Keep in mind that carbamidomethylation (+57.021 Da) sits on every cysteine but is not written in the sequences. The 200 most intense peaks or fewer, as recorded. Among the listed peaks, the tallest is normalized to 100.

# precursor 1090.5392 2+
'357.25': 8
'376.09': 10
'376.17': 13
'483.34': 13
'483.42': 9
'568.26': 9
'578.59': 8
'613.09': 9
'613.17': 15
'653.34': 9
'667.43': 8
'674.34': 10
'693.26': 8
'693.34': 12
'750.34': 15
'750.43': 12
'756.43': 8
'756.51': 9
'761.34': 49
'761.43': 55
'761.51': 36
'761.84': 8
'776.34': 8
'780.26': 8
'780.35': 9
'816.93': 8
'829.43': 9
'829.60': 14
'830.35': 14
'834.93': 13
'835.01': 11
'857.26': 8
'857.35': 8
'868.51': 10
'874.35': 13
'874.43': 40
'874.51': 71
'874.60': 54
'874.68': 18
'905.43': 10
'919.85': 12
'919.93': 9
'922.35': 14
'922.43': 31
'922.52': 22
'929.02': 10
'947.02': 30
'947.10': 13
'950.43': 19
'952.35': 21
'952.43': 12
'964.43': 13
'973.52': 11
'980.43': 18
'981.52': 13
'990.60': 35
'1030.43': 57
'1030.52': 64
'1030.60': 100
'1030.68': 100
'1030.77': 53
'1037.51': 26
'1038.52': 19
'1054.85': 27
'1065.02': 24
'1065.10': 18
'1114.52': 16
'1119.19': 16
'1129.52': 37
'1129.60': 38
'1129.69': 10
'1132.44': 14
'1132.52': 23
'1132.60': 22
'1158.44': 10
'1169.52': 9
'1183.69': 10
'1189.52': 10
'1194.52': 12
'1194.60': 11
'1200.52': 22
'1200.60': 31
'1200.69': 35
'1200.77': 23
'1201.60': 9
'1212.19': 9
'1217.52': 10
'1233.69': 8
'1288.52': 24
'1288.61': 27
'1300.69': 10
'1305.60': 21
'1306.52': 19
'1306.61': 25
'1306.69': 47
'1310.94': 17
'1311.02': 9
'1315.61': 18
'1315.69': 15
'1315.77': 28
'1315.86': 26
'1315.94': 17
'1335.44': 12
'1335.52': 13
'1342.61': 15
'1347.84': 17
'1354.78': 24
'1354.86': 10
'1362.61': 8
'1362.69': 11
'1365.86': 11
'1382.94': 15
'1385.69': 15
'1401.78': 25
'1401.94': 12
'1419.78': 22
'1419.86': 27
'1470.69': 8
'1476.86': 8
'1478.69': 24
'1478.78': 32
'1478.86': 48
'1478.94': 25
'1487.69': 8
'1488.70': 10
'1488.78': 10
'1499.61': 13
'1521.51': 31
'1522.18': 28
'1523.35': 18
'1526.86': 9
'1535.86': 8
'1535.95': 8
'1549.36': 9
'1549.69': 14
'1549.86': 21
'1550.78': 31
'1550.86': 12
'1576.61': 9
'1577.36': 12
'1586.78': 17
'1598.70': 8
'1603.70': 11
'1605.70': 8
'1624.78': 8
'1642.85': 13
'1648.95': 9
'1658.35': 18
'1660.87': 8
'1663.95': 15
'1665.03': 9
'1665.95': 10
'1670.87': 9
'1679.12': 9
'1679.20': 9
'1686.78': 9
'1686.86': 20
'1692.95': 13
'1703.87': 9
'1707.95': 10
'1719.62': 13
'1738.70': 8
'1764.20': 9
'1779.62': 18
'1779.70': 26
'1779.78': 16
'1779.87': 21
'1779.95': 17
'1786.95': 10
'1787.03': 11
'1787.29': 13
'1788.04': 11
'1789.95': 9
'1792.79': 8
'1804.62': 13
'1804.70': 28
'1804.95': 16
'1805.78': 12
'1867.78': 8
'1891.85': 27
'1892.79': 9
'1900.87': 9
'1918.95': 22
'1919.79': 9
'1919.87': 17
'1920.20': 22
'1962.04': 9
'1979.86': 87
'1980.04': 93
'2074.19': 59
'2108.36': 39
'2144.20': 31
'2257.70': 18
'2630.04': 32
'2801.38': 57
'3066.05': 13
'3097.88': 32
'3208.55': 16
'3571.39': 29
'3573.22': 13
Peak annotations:
376.17,y3 +N(+0.98)NK
761.43,y7
874.51,y8 +I
973.52,y9 +V
1030.60,y10 +G
1129.60,y11 +V
1200.69,y12 +A
1315.77,y13 +D
1478.86,y14 +Y
1549.86,y15 +A
1779.70,y17 +N(+0.98)D
947.02,y18^2+ +L
1980.04,y19 +S
990.60,y19^2+
980.43,b9
1306.69,b13
1419.86,b14 +I
1804.95,b18
857.35,y8-NH3
1183.69,y12-NH3
1962.04,y19-H2O
1132.52,b11-H2O
1189.52,b12-H2O
1288.61,b13-H2O
1401.78,b14-H2O
1488.78,b15-H2O
1787.03,b18-H2O
952.35,a9
674.34,y6 or a7
981.52,b9 isotope
1805.78,b18 isotope
Leading candidate: TVSLN(+0.98)DAYDAVGVISQAVN(+0.98)NK - 65%; alternatively TVSLN(+0.98)DAYDAVGVISQAVNN(+0.98)K - 25%; alternatively TVSLN(+0.98)DAYDAVGVISQ(+0.98)AVNNK - 5%
Too few site-determining ions to place the modification firmly.
Protein: Cell division protein FtsZ (ftsZ, A0AAE2EJT1); Location: 265-285

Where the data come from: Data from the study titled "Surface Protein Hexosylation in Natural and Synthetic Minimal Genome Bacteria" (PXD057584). Species listed for the study: Mycoplasmoides genitalium G37 and Mycoplasma mycoides subsp. capri str. GM12. Stationary-phase cells grown in SP4 with maltose, PBS-washed, osmotically lysed, membranes pelleted at 36,000 x g; Rapigest, reduction/alkylation, trypsin/Lys-C digest, C18 cleanup; nanoLC C18 on Orbitrap Velos Pro, top-18 CID DDA. Conditions of this sample: strain: JCVI-Syn3A; material: membrane-enriched cell fraction; genotype: synthetic minimal genome; medium: SP4 medium with 3 mg/mL maltose; time: stationary phase; extract: trypsin/Lys-C digest, C18 cleanup. Digestion: trypsin. Spectrometer: LTQ Orbitrap Velos Pro. The fragment scans are low resolution (about ±0.5 m/z).